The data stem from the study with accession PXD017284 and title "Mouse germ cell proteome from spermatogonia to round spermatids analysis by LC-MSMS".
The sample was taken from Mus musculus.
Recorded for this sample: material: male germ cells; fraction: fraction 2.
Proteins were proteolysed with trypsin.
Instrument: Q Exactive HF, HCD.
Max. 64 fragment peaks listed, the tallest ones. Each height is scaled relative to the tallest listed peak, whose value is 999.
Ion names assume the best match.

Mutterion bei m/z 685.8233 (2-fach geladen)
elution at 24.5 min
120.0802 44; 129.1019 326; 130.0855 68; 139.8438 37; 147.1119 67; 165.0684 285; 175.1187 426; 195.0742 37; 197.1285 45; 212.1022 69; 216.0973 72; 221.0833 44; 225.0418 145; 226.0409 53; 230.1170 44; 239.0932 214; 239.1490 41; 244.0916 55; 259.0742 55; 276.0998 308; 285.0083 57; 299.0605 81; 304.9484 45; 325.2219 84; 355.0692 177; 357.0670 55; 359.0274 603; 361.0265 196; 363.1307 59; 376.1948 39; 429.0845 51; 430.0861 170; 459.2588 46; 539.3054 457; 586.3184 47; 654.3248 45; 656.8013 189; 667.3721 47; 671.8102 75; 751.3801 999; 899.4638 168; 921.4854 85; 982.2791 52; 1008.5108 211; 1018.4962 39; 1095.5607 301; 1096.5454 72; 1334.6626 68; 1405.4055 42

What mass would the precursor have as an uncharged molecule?
1369.632 Da, which is the difference m/z − 1.00728 multiplied by 2.

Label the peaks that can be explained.
175.1187 is y1, 212.1022 is b2-CH4SO, 216.0973 is int. QS, 259.0742 is b2-NH3, 276.0998 is b2, 363.1307 is b3, 376.1948 is y7²⁺, 539.3054 is y5, 654.3248 is y6, 751.3801 is y7, 921.4854 is y9, 1008.5108 is y10, 1095.5607 is y11

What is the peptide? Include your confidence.
1. M(ox)QSSGIPDGGHIR - 99%